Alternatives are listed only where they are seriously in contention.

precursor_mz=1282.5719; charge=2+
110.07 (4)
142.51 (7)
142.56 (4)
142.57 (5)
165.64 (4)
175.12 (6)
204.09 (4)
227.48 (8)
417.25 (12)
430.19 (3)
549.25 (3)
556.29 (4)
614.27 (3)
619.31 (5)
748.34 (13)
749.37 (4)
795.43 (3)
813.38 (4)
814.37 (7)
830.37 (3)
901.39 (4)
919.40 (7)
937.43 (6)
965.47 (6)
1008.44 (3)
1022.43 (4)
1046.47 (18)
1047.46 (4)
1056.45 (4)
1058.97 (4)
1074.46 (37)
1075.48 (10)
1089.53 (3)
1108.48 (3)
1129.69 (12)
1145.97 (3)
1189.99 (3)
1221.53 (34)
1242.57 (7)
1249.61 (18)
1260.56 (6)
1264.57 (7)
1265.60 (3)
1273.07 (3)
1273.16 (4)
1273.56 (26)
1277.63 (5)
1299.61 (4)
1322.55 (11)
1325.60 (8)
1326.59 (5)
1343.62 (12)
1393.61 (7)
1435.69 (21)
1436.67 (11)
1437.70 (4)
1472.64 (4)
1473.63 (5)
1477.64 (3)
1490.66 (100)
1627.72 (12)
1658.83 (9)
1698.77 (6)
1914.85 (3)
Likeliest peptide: SSSSVTTSEAHPATPSSSDESDLER (prob. 99%)
Modifications: none
Elemental formula: C101H162N30O48
Mass error: +5.3 ppm
Backbone bonds with an ion: 14 of 24
Protein's organism: Bos taurus
Residues whose order the peaks leave open: S8-E9, P15-D19, S21-D22, L23-E24
Ions assigned: 1490.66: y(14), 1074.46: b(11), 1221.53: y(11), 1273.56: parent-H2O²⁺, 1046.47: a(11), 748.34: y(6), 1343.62: b(14), 1627.72: y(15), 417.25: y(3), 1322.55: y(12), 1325.60: b(14)-H2O, 814.37: y(15)²⁺, 919.40: b(10)-H2O, 1393.61: y(13), 1242.57: b(13), 1698.77: y(16), 937.43: b(10), 175.12: y(1), 1473.63: y(14)-NH3, 619.31: y(5), 110.07: H immonium, 1056.45: b(11)-H2O, 1472.64: y(14)-H2O, 1058.97: y(20)²⁺, 1914.85: y(18), 1108.48: y(21)²⁺, 430.19: b(5)-H2O, 1008.44: y(19)²⁺, 549.25: b(6)

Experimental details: The analysed material came from Bos taurus. Proteolysis: trypsin. Note that the data were acquired on Q Exactive HF with HCD fragmentation.